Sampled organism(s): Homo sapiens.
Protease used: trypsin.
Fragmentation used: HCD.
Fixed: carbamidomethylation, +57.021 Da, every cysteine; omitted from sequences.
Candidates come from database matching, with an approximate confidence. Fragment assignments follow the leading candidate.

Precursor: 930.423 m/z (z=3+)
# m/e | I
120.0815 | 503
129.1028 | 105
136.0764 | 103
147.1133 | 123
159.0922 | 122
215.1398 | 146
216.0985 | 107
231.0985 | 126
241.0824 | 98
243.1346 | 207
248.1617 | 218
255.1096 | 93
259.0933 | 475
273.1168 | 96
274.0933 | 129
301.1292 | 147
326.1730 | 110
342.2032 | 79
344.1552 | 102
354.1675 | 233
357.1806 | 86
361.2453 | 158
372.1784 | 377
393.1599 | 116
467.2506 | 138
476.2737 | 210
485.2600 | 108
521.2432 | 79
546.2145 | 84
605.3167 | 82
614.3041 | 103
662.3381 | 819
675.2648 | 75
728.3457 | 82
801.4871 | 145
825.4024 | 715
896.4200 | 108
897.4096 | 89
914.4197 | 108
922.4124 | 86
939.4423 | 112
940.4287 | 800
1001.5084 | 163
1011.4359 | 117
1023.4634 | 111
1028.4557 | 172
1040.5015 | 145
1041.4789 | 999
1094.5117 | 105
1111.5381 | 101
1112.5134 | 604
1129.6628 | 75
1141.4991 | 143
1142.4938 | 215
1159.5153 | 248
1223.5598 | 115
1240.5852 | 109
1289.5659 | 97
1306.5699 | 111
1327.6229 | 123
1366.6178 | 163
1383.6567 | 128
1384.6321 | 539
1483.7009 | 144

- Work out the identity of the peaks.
  y1 (147.11); y2 (248.16); y3 (361.25); y4 (476.27); y5 (605.32); y6 (662.34); y7 (825.40); y8 (940.43); y9 (1041.48); y9++ (521.24); y10 (1112.51); y11 (1240.59); y13 (1384.63); y14 (1483.70); b2 (259.09); b3 (372.18); b4 (485.26); b5 (614.30); b6 (728.35); b7 (914.42); b9 (1159.52); b10 (1306.57); y1-H2O (129.10); y8-H2O (922.41); y9-H2O (1023.46); y10-H2O (1094.51); y11-NH3 (1223.56); y13-H2O (1366.62); b2-H2O (241.08); b3-H2O (354.17); b4-H2O (467.25); b7-H2O (896.42); b7-NH3 (897.41); b8-NH3 (1011.44); b9-H2O (1141.50); b9-NH3 (1142.49); b10-NH3 (1289.57); a2 (231.10); LT internal (215.14); SQ internal (216.10); EI internal (243.13); NW internal (301.13); GSQA internal (344.16); LEN internal (357.18); NMF internal (393.16); NWNM internal (546.21); immonium F (120.08); immonium Y (136.08); immonium W (159.09)

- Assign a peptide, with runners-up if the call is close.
  EEILENWNMFVGSQATN[Deamidated]YGEDLTK
Match confidence: secure